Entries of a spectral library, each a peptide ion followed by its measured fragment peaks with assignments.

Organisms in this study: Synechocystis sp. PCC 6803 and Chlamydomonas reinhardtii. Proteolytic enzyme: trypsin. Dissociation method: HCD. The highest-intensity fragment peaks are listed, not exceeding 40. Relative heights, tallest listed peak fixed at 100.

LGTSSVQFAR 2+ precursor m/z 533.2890
[
| 120.081 | 14 | "immonium F"
| 135.283 | 8 |
| 162.555 | 8 |
| 162.949 | 8 |
| 171.112 | 10 | "b2"
| 184.072 | 11 |
| 187.144 | 15 |
| 192.026 | 9 |
| 202.893 | 10 |
| 215.138 | 16 |
| 226.265 | 31 |
| 226.280 | 100 |
| 248.546 | 9 |
| 252.134 | 17 |
| 261.389 | 10 |
| 293.567 | 10 |
| 308.142 | 15 |
| 357.993 | 9 |
| 366.682 | 10 |
| 367.011 | 9 |
| 393.219 | 9 | "y3"
| 443.728 | 9 |
| 467.741 | 21 | "y9-H2O++"
| 521.280 | 16 | "y4"
| 689.207 | 10 |
| 707.383 | 35 | "y6"
| 794.412 | 36 | "y7"
| 895.467 | 22 | "y8"
| 934.469 | 11 | "y9-H2O"
| 952.480 | 43 | "y9"
]
ID confidence: 99%